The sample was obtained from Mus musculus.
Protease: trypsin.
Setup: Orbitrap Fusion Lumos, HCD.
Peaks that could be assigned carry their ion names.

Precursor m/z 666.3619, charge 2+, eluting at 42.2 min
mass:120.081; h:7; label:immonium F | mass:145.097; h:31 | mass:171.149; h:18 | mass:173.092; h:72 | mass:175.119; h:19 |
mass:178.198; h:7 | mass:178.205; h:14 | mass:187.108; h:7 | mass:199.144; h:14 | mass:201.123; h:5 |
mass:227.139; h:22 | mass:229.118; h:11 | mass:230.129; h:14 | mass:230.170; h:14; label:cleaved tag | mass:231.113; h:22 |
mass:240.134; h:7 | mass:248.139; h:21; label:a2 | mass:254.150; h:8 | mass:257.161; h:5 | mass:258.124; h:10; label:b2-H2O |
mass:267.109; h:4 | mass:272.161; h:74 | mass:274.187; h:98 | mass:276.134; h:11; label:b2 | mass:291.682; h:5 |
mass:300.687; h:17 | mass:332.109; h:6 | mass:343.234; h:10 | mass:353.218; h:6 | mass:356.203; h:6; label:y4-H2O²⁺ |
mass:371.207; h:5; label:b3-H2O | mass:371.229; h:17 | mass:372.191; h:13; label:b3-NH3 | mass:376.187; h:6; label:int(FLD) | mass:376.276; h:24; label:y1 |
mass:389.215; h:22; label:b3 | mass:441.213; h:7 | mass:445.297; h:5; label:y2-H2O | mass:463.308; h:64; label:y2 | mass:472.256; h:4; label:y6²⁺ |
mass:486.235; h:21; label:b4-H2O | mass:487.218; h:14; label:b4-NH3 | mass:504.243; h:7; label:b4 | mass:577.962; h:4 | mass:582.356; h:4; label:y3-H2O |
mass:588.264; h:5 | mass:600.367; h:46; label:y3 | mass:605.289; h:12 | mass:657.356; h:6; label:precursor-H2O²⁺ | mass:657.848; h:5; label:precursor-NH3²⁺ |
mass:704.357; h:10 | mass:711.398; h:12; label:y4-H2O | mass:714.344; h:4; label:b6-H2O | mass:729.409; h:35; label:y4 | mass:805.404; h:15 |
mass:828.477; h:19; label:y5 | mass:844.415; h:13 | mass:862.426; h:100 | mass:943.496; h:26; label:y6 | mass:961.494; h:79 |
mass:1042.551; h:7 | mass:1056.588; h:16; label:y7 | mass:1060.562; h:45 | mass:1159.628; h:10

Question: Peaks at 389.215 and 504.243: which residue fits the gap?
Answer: Measured gap 115.028 versus residue mass 115.027: a match to aspartate (D).

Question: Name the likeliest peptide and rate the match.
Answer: QFLDVEHSK(tmt)
Confidence: 0.99
Not ruled out: none

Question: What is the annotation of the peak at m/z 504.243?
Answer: m/z: 504.243 | Ion: b4 | Description: the first 4 residues (QFLD), charge 1+

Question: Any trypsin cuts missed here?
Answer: None.

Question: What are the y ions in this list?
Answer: y1, y2, y3, y4, y5, y6 and y7.